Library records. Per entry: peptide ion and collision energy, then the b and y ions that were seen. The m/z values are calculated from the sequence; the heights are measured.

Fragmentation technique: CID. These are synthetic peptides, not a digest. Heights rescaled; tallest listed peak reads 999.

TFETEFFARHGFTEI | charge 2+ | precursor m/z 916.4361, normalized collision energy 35
362.192 30 y3
378.166 70 b3
479.214 30 b4
509.261 30 y4
565.269 20 b9 2+
566.282 20 y5
608.256 50 b5
612.812 30 y10 2+
633.799 50 b10 2+
662.309 290 b11 2+
677.333 30 y11 2+
703.341 300 y6
727.857 280 y12 2+
735.844 460 b12 2+
755.325 60 b6
786.367 320 b13 2+
792.378 240 y13 2+
850.889 999 b14 2+
859.442 729 y7
865.912 70 y14 2+
902.393 50 b7
930.479 350 y8
973.430 30 b8
1077.548 390 y9
1129.531 529 b9
1224.616 400 y10
1266.590 310 b10
1323.612 140 b11
1353.659 90 y11
1454.706 120 y12
1470.680 80 b12
1571.728 20 b13
1583.749 50 y13

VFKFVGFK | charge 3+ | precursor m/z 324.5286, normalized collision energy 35
147.113 10 y1
176.105 10 y3 2+
225.639 10 y4 2+
247.144 80 b2
261.657 20 b4 2+
294.181 20 y2
311.192 60 b5 2+
351.203 190 y3
363.221 290 y6 2+
436.755 999 y7 2+
450.271 20 y4
522.307 10 b4
597.340 50 y5

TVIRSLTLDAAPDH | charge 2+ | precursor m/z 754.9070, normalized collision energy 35
271.104 30 y2
368.156 390 y3
439.194 60 y4
470.309 30 b4
500.295 10 b9 2+
510.231 220 y5
520.256 10 y10 2+
535.814 20 b10 2+
557.341 10 b5
571.332 10 b11 2+
598.307 40 y11 2+
619.859 20 b12 2+
625.258 80 y6
654.849 50 y12 2+
670.425 40 b6
677.372 20 b13 2+
704.383 10 y13 2+
738.342 70 y7
771.472 30 b7
839.389 50 y8
884.556 90 b8
999.583 490 b9
1039.505 20 y10
1070.620 150 b10
1141.658 999 b11
1238.710 30 b12
1353.737 180 b13

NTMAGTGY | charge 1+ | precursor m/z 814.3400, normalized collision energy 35
239.103 21 y2
340.150 62 y3
347.138 187 b3
397.172 104 y4
418.175 708 b4
468.209 937 y5
475.197 270 b5
576.245 999 b6
599.249 999 y6
633.266 520 b7
700.297 146 y7

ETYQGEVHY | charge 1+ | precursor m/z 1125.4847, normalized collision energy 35
319.140 20 y2
394.161 20 b3
418.208 90 y3
522.219 30 b4
547.251 70 y4
579.241 30 b5
604.273 130 y5
708.284 60 b6
732.331 290 y6
807.352 190 b7
895.394 160 y7
944.411 999 b8
996.442 100 y8

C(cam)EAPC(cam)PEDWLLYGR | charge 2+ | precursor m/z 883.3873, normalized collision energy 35
290.081 90 b2
361.118 400 b3
395.204 190 y3
458.170 20 b4
508.288 210 y4
618.201 120 b5
621.372 120 y5
654.806 70 y10 2+
703.332 729 y11 2+
738.851 649 y12 2+
807.451 220 y6
844.296 50 b7
922.478 90 y7
959.323 90 b8
1051.521 20 y8
1145.403 60 b9
1148.573 639 y9
1258.487 130 b10
1308.604 60 y10
1371.571 170 b11
1405.657 999 y11
1476.694 140 y12
1534.634 140 b12
1591.656 30 b13

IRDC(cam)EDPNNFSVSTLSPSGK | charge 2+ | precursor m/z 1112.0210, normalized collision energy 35
385.219 20 b3
388.219 70 y4
475.251 50 y5
545.250 10 b4
555.295 10 y11 2+
588.335 20 y6
674.293 70 b5
689.383 30 y7
717.865 20 y14 2+
775.378 20 y15 2+
776.415 100 y8
789.320 999 b6
875.483 40 y9
918.415 10 b16 2+
962.515 60 y10
966.941 30 b17 2+
1000.415 20 b8
1010.457 10 b18 2+
1038.968 20 b19 2+
1055.479 10 y19 2+
1223.627 40 y12
1261.527 40 b10
1348.559 20 b11
1434.722 589 y14
1447.627 100 b12
1534.659 20 b13
1549.749 20 y15
1748.791 60 b15
1835.823 70 b16
1838.823 20 y17

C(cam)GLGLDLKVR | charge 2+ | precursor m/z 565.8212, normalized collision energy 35
175.119 60 y1
218.059 149 b2
274.187 104 y2
331.143 403 b3
372.242 104 y6 2+
388.165 89 b4
400.753 462 y7 2+
402.282 134 y3
457.295 209 y8 2+
485.806 89 y9 2+
501.249 149 b5
515.366 522 y4
616.276 179 b6
630.393 403 y5
729.360 45 b7
743.477 209 y6
800.499 999 y7
857.455 30 b8
913.583 119 y8
956.523 104 b9
970.604 30 y9